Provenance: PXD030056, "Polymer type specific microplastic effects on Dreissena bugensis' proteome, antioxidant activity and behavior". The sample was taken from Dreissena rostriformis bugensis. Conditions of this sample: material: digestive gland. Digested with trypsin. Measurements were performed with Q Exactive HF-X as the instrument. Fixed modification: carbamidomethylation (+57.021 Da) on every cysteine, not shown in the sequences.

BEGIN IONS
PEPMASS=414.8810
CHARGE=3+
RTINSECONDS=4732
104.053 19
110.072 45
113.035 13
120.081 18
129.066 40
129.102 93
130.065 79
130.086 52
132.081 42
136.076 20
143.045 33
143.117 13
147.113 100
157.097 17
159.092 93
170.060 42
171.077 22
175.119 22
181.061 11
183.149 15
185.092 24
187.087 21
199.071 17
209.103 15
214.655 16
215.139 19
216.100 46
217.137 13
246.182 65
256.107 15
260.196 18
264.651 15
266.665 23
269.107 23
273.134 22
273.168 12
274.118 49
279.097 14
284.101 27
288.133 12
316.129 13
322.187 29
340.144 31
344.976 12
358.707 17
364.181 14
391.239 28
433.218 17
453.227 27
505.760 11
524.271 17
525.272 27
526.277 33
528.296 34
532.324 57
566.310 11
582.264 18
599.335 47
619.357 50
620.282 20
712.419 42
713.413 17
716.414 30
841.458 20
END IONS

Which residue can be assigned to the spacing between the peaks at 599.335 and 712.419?
The separation is 113.084, consistent with leucine or isoleucine (L/I) at residue mass 113.084.

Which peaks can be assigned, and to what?
147.113: y1
129.102: y1-H2O
159.092: imm(W)
130.086: y1-NH3
599.335: y5
216.100: b2
110.072: imm(H)
712.419: y6
528.296: y4
340.144: internal AHM
322.187: internal IAH
391.239: y3
453.227: internal IAHM
841.458: y7
104.053: imm(M)
260.196: y2
199.071: b2-NH3
264.651: y4++
505.760: y8-NH3++

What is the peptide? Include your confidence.
1. TNWEIAHMIK: 99%

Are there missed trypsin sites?
Zero.

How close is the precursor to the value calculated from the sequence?
Error -1.2 ppm vs. calculated m/z 414.8815.